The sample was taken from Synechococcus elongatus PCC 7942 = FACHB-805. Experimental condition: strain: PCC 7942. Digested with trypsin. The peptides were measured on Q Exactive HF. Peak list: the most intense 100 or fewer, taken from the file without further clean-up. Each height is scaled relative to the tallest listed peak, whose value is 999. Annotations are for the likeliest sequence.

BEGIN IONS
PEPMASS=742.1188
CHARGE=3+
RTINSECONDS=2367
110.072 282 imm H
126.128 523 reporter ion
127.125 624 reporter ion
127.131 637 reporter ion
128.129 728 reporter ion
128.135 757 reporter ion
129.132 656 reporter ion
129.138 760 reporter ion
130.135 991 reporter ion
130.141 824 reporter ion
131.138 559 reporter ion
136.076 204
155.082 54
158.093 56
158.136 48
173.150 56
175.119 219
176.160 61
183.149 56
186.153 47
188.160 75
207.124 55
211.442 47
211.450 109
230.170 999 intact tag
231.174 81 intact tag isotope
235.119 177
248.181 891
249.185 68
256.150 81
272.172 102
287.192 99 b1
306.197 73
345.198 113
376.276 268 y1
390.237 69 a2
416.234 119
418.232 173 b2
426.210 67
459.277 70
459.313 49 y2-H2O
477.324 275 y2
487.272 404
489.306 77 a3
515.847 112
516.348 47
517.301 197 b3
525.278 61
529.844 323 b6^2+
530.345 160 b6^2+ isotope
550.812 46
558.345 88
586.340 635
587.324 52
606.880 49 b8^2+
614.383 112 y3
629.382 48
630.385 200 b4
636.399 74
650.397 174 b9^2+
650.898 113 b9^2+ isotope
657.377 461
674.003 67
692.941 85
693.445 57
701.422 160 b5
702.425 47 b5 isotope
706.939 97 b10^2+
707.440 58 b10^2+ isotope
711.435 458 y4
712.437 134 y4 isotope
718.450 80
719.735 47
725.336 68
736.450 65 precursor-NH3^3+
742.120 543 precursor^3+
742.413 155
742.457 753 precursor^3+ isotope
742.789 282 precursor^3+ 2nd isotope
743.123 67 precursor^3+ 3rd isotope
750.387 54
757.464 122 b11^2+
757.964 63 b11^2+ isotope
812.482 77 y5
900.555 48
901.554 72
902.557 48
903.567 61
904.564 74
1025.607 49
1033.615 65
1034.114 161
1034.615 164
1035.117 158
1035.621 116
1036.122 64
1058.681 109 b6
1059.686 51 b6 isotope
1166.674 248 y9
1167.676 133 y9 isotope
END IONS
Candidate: (tmt)-GMVLAK(tmt)PGSITPHTK(tmt)
P(correct): 99%
Modifications: a TMT 6/10/11-plex tag on the N-terminus, a TMT 6/10/11-plex tag on K6 and a TMT 6/10/11-plex tag on K15
Chemical formula: C92[13C]12H177N22[15N]3O25S
Calculated monoisotopic mass: 2223.3382 Da
Share of listed intensity explained: 68%
Cleavages seen: 13 of 14
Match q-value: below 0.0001
Organism: Synechococcus elongatus
Residues the ladder does not order: P7-G8